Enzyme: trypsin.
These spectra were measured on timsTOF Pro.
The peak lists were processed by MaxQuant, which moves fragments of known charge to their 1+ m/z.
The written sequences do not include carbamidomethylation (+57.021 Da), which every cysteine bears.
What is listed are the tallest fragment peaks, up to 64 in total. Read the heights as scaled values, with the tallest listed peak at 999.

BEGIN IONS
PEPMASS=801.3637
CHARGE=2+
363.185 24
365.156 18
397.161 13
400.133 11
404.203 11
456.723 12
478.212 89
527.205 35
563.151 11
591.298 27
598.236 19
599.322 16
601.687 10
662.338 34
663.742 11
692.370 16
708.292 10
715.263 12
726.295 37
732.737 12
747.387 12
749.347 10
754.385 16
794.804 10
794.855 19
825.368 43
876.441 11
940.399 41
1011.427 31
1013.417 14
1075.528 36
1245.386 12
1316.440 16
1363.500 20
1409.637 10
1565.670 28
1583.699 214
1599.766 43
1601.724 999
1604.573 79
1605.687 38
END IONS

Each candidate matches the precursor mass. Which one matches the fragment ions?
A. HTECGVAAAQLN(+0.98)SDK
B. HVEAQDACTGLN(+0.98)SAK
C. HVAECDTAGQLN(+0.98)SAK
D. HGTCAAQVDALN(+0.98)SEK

D
Matches among the b and y ions: 0 for A, 0 for B, 0 for C and 12 for D.

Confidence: 98%
Marked peaks: 363.185 y(3) | 478.212 y(4) | 527.205 b(5) | 591.298 y(5) | 598.236 b(6) | 662.338 y(6) | 708.292 b(7)-H2O | 726.295 b(7) | 825.368 b(8) | 876.441 y(8) | 940.399 b(9) | 1011.427 b(10) | 1075.528 y(10) | 1601.724 prec